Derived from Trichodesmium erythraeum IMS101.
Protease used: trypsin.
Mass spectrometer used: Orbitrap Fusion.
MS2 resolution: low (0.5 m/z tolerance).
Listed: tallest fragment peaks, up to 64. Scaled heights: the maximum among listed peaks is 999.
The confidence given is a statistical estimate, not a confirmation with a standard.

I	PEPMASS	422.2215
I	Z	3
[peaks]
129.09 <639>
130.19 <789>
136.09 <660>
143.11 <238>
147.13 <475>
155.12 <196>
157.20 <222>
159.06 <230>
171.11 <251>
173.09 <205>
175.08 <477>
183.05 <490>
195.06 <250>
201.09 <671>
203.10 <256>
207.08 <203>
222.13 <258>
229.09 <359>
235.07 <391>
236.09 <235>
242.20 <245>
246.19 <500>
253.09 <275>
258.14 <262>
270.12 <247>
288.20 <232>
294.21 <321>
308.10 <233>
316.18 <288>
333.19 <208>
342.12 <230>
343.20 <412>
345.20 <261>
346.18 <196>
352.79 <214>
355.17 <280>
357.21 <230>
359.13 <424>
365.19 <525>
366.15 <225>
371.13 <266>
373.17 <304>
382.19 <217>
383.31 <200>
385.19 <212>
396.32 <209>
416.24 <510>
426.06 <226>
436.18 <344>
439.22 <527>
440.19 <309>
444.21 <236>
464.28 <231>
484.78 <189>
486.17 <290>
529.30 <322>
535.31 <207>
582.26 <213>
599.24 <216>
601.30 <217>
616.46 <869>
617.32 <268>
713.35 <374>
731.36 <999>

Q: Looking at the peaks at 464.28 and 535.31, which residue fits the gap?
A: Gap 71.03: alanine (A), residue mass 71.04.

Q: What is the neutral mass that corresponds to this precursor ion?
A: Mass (neutral) 1263.643 Da, computed as (m/z − 1.00728) × 3.

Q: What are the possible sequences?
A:
* LGHQMYAVAFK: 98%

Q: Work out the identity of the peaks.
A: 129.09 y1-18 | 136.09 Imm-Y | 143.11 a2 | 147.13 y1 | 171.11 b2 | 294.21 y2 | 308.10 b3 | 365.19 y3 | 416.24 parent-18(3+) | 436.18 b4 | 464.28 y4 | 486.17 b9(2+) | 535.31 y5

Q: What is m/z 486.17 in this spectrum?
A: Ion b9(2+) is the peak at m/z 486.17: the first 9 residues (LGHQMYAVA), charge 2+.